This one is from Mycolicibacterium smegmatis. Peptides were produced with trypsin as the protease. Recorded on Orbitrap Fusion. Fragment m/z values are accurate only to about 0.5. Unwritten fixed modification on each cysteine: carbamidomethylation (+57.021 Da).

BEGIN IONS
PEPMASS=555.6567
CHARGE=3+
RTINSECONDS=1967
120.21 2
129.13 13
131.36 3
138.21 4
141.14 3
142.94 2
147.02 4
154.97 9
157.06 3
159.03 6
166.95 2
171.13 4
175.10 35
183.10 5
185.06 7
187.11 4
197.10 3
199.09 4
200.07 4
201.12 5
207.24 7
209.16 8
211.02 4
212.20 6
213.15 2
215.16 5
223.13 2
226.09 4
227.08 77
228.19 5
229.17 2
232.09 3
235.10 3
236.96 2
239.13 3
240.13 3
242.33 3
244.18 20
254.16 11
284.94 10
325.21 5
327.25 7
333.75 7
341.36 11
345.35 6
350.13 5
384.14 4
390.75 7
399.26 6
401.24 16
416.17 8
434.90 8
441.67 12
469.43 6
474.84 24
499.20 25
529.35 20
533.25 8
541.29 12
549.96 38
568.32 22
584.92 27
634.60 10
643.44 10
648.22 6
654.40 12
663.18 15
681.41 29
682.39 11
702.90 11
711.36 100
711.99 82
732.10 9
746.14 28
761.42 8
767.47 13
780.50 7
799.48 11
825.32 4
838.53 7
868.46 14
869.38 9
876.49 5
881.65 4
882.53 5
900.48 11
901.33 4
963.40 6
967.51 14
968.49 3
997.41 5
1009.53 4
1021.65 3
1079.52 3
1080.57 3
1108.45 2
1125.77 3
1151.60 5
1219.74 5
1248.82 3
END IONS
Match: SRPGVALVTLNRPER
How sure: 0.99
Intensity explained: 48% | Cleavages seen: 10 of 14 | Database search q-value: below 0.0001 | Measured neutral mass: 1663.948 Da | Residues the ladder does not order: S1-R2, L10-R12, P13-E14
Annotation:
171.13: b3^2
175.10: y1
227.08: b2-17
244.18: b2
284.94: b6^2
341.36: b7^2
390.75: b8^2
401.24: y3
474.84: y13^3
568.32: b6
584.92: y10^2
634.60: y11^2
663.18: y12^2
681.41: b7 or b13^2
702.90: y13-17^2 or y13-18^2
711.36: y13^2
746.14: b14^2
767.47: y6-17
780.50: b8
868.46: y7-17
869.38: y7-17 M+1
881.65: b9
967.51: y8-17
968.49: y8-17 M+1